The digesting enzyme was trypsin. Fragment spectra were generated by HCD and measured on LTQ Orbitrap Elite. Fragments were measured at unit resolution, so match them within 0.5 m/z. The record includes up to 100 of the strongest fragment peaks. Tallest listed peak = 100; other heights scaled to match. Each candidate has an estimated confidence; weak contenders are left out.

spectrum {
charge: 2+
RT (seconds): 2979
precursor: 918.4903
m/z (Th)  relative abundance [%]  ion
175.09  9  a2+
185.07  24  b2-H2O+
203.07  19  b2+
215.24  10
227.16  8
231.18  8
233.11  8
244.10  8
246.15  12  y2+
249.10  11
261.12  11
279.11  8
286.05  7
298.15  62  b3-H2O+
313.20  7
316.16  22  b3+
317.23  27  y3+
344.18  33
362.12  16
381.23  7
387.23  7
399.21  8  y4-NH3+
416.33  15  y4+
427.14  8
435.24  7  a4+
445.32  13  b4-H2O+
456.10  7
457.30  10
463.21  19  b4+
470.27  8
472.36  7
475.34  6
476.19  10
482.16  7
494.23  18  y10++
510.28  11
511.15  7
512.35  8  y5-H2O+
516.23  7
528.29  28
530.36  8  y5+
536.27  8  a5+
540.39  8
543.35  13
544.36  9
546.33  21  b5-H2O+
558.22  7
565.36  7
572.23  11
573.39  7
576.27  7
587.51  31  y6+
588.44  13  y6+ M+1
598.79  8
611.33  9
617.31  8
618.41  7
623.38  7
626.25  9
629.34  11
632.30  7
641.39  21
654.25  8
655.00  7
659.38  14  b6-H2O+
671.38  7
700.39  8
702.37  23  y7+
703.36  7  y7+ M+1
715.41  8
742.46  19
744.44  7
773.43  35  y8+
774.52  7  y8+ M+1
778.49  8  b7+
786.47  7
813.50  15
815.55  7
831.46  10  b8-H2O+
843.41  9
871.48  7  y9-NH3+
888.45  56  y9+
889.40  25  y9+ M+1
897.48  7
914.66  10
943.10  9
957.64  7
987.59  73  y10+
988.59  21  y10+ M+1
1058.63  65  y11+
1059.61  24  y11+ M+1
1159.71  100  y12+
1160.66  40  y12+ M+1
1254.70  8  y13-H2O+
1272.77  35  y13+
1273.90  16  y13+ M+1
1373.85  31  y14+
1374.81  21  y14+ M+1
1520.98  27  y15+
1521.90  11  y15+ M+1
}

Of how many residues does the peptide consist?
Residue count: 18.

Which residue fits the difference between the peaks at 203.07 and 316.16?
Gap 113.09: leucine or isoleucine (L/I), residue mass 113.08.

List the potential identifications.
TTIFTLTAVDADGNVAVK, probability 99%